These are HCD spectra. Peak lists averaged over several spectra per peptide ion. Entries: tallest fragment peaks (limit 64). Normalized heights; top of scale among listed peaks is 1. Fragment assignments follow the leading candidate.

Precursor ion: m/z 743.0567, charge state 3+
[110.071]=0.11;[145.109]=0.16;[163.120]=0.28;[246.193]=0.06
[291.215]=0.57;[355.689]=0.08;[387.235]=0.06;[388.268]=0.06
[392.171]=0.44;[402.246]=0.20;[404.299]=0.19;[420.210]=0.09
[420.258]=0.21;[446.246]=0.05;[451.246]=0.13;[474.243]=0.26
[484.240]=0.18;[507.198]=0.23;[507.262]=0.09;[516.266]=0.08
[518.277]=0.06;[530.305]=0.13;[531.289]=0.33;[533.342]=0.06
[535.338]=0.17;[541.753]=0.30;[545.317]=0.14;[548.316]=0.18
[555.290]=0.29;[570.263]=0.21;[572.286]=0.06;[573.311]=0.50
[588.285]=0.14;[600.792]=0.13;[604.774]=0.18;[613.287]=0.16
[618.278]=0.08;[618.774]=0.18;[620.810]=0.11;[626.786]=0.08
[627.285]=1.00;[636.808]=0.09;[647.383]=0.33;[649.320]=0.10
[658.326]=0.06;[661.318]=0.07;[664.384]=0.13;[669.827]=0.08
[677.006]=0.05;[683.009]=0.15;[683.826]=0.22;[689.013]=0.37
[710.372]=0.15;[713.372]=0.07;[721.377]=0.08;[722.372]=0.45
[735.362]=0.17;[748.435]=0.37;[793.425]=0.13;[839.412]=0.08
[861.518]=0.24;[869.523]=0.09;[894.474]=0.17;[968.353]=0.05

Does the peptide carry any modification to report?
Yes. What should be reported: an iTRAQ 4-plex tag on the N-terminus and an iTRAQ 4-plex tag on K17.

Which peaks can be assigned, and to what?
[(291.215, "y_1"), (420.258, "y_2"), (548.316, "y_3"), (647.383, "y_4"), (748.435, "y_5"), (861.518, "y_6"), (474.243, "b_3"), (573.311, "b_4"), (710.372, "b_5"), (355.689, "b_5^2"), (839.412, "b_6"), (420.210, "b_6^2"), (484.240, "b_7^2"), (541.753, "b_8^2"), (570.263, "b_9^2"), (627.285, "b_10^2"), (683.826, "b_11^2"), (402.246, "y_2-H2O"), (530.305, "y_3-H2O"), (531.289, "y_3-NH3"), (618.278, "b_10-H2O^2"), (618.774, "b_10-NH3^2"), (446.246, "a_3"), (545.317, "a_4"), (110.071, "immonium H"), (145.109, "whole tag")]

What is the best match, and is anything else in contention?
[iTRAQ4plex]-TNNVHEQDGNILTVQEK[iTRAQ4plex] 99%

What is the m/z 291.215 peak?
What appears at m/z 291.215 is y_1, namely the last residue (K), charge 1+.

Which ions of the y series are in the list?
y1, y2, y3, y4, y5 and y6.

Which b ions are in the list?
b3, b4, b5, b6, b7, b8, b9, b10 and b11.